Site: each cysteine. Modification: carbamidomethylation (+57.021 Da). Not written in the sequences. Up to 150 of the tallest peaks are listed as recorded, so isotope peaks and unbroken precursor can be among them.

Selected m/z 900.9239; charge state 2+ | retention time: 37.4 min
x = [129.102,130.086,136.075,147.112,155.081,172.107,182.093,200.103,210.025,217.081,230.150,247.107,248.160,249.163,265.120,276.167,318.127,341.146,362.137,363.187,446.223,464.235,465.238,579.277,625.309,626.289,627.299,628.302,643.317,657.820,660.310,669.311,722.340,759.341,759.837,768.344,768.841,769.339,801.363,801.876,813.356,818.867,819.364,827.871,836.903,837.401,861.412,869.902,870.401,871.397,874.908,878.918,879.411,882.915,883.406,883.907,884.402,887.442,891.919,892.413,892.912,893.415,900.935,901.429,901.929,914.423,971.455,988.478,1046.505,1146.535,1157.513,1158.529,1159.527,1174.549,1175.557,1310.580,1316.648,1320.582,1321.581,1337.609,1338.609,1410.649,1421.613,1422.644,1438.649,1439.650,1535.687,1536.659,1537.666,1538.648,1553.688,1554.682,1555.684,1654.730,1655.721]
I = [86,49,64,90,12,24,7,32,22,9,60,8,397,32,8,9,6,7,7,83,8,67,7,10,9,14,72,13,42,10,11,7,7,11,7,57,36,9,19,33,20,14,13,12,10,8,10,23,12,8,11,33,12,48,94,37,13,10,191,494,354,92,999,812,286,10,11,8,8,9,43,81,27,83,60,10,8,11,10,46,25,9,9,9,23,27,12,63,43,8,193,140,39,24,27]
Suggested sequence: QAGTERPFTGEYTDTK
Posterior probability: 0.99
Mods: none
Elemental formula: C77H117N21O29
Theoretical neutral mass: 1799.8326 Da
Explained intensity: 58%
Bond coverage: 12 of 15
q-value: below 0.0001
Species: Amycolatopsis mediterranei
What each peak is: 129.102 y1-H2O; 130.086 y1-NH3; 136.075 immonium Y; 147.112 y1; 172.107 a2; 182.093 b2-H2O; 200.103 b2; 217.081 internal TD; 230.150 y2-H2O; 247.107 internal YT-H2O; 248.160 y2; 249.163 y2 isotope; 265.120 internal YT; 318.127 internal TDT; 341.146 b4-NH3; 363.187 y3; 446.223 y4-H2O; 464.235 y4; 465.238 y4 isotope; 625.309 b6-H2O; 626.289 b6-NH3; 627.299 y5; 628.302 y5 isotope; 643.317 b6; 657.820 y11 2+; 660.310 b12-H2O 2+; 669.311 b12 2+; 722.340 y12 2+; 768.344 b14-H2O 2+; 768.841 b14-H2O 2+ isotope; 769.339 b14-H2O 2+ 2nd isotope; 813.356 y7; 818.867 b15-H2O 2+; 819.364 b15-H2O 2+ isotope; 827.871 b15 2+; 836.903 y15 2+; 837.401 y15 2+ isotope; 887.442 b8; 891.919 parent-H2O 2+; 892.413 parent-NH3 2+; 892.912 parent-NH3 2+ isotope; 893.415 parent-NH3 2+ 2nd isotope; 971.455 b9-NH3; 988.478 b9; 1157.513 b11-NH3; 1158.529 y10; 1159.527 y10 isotope; 1174.549 b11; 1175.557 b11 isotope; 1320.582 b12-NH3; 1321.581 b12-NH3 isotope; 1337.609 b12; 1338.609 b12 isotope; 1438.649 b13; 1439.650 b13 isotope; 1535.687 b14-H2O; 1536.659 b14-NH3; 1537.666 b14-NH3 isotope; 1553.688 b14; 1554.682 b14 isotope; 1555.684 b14 2nd isotope; 1654.730 b15; 1655.721 b15 isotope

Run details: Sample source (organism): Amycolatopsis mediterranei S699. Sample conditions: material: cells. Protease used: trypsin. The experiment used Q Exactive as its mass spectrometer.